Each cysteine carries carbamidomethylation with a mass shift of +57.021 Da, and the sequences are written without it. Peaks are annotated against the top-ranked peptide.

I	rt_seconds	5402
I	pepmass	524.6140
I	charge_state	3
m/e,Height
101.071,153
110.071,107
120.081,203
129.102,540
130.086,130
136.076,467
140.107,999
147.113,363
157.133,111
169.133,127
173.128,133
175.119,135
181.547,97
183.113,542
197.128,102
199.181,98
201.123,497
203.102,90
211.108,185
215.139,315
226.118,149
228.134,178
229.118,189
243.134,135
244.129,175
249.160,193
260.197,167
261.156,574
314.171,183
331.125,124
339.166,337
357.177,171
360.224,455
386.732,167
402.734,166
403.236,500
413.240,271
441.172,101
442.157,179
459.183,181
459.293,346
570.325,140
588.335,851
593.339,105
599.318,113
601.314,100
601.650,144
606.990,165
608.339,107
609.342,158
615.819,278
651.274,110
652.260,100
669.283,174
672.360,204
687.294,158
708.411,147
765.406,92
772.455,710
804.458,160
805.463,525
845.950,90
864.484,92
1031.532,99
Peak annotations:
y1 +K	147.113
y2 +N	261.156
y3 +V	360.224
y4 +V	459.293
y5 +E	588.335
y6 +K[Propionyl]	772.455
y6(2+)	386.732
y11(2+)	672.360
b2 +EV	229.118
b3 +Q	357.177
b6 +TND	687.294
y1-H2O	129.102
y1-NH3	130.086
y2-NH3	244.129
y5-H2O	570.325
b2-H2O	211.108
b3-H2O	339.166
b6-H2O	669.283
a2	201.123
int. TND	331.125
int. DLK[Propionyl]	413.240
int. QTND	459.183
Imm-Q	101.071
Candidate peptides:
1. EVQTNDLK[Propionyl]EVVNK (prob. 90%)
Formula: C67H114N18O25; Theoretical neutral mass: 1570.8203 Da; Error: -0.1 ppm; Share of listed intensity explained: 47%; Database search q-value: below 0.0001; Species: Homo sapiens; Observed mass: 1570.820 Da; Residues whose order the peaks leave open: E1-V2, T4-D6

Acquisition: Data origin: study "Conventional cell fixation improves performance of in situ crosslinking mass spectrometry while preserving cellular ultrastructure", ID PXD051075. The study's record names Escherichia coli and Homo sapiens. For digestion, trypsin was used. The instrument in this experiment was Orbitrap Eclipse; ions were fragmented by HCD.